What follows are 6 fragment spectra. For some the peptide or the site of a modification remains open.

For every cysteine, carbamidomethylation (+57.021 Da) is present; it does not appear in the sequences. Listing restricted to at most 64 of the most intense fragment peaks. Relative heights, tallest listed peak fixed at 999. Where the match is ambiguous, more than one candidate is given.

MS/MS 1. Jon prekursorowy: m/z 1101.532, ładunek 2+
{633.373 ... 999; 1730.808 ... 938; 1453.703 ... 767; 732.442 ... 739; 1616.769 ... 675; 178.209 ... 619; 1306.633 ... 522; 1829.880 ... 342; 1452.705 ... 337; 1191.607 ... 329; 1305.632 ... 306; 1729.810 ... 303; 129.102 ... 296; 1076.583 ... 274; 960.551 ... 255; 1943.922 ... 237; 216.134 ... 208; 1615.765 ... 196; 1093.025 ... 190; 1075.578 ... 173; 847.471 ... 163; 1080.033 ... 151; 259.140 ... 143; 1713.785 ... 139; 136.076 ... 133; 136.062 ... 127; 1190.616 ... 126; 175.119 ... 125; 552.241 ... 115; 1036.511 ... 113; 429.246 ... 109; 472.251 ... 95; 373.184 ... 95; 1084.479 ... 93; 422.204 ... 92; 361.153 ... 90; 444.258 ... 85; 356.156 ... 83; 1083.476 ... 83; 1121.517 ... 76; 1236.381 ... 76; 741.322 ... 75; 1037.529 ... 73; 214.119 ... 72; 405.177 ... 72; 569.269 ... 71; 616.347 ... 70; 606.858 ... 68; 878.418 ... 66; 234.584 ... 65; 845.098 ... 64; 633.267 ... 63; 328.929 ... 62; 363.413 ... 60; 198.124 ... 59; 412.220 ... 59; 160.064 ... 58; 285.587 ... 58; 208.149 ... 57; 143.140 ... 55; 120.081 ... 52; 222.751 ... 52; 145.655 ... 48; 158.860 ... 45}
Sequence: no reliable match

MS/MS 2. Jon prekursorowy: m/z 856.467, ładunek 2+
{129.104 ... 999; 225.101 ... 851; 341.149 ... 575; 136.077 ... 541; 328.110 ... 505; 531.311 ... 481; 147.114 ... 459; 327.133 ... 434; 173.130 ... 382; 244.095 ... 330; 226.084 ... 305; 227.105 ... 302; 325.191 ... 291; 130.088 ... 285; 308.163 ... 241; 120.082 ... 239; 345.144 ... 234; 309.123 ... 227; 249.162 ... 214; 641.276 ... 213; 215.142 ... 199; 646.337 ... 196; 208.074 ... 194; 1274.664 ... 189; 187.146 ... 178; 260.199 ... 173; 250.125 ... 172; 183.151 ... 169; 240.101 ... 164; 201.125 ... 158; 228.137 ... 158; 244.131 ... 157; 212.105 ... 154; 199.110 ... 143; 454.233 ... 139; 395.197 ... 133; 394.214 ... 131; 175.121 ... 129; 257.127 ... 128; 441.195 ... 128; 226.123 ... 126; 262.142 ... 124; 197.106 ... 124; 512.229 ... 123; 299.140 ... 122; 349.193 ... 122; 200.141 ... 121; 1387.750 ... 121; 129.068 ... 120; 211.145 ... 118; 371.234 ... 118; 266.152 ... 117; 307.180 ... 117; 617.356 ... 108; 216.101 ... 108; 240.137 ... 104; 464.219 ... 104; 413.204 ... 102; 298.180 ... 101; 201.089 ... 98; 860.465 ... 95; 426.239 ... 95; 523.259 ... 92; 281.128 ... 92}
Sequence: none found

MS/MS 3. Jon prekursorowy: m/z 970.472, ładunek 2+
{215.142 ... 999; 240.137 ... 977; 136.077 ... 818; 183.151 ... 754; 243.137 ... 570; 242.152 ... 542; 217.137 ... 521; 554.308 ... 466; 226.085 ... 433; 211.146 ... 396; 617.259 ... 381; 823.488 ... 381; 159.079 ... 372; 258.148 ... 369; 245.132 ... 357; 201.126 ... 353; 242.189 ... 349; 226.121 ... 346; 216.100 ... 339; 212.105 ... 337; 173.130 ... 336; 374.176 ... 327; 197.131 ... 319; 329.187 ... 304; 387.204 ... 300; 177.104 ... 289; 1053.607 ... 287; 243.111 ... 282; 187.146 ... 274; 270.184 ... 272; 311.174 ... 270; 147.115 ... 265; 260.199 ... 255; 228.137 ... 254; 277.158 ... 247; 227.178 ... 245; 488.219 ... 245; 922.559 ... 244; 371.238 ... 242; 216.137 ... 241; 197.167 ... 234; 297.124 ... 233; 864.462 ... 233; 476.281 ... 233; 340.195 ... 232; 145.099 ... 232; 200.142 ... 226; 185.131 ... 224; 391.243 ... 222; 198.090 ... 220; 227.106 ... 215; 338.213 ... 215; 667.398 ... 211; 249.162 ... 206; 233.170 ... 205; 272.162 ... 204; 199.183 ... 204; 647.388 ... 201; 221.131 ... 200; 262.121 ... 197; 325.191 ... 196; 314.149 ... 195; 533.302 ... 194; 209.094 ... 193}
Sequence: (ac)-EPFENEVMVGVIYMLK
Confidence: 99%
Fragment annotation: [(136.077, "imm Y"), (147.115, "y1"), (242.189, "y2-H2O"), (260.199, "y2"), (391.243, "y3"), (554.308, "y4"), (667.398, "y5"), (823.488, "y7"), (922.559, "y8"), (1053.607, "y9")]

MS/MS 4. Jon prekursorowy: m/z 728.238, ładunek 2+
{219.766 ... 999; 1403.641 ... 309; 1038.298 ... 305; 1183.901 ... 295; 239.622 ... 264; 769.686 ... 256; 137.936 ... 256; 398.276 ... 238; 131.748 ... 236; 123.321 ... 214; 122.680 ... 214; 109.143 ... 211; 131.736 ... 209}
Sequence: unidentified

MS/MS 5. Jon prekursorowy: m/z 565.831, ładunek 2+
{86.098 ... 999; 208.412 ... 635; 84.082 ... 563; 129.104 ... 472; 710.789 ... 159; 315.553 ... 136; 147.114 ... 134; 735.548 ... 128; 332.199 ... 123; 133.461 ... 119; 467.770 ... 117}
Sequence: no confident match

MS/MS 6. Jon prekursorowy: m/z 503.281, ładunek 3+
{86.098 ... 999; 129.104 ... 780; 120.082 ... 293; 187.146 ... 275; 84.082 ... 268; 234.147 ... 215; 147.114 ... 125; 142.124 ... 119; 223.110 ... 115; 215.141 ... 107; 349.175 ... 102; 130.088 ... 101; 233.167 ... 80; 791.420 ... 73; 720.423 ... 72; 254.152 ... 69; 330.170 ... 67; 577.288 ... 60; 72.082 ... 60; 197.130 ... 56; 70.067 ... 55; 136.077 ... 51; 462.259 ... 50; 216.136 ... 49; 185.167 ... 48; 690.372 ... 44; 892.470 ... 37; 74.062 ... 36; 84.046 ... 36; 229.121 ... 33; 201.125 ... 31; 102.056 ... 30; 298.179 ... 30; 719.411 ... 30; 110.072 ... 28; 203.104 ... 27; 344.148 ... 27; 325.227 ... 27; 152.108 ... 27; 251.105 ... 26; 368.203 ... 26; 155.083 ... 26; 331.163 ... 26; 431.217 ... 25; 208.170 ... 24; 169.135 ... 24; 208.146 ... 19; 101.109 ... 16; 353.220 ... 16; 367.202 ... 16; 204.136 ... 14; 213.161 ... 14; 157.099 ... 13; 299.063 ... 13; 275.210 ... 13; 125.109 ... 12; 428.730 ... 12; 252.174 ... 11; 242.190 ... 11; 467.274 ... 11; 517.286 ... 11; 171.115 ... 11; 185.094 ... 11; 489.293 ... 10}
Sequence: IVKYDPTLN(deam)ISN(deam)K via the M+1 peak
Confidence: 95%
Fragment annotation: [(70.067, "imm P"), (72.082, "imm V"), (74.062, "y1 2+"), (84.082, "imm K-NH3"), (86.098, "imm L/I"), (101.109, "imm K"), (129.104, "y1-H2O"), (130.088, "y1-NH3"), (136.077, "imm Y"), (147.114, "y1"), (185.167, "a2"), (213.161, "b2"), (330.170, "internal TLN(deam)"), (331.163, "y3-H2O"), (349.175, "y3"), (462.259, "y4"), (577.288, "y5"), (690.372, "y6"), (791.420, "y7")]

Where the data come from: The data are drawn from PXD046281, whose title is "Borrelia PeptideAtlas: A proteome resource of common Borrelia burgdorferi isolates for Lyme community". Origin (species): Borreliella burgdorferi.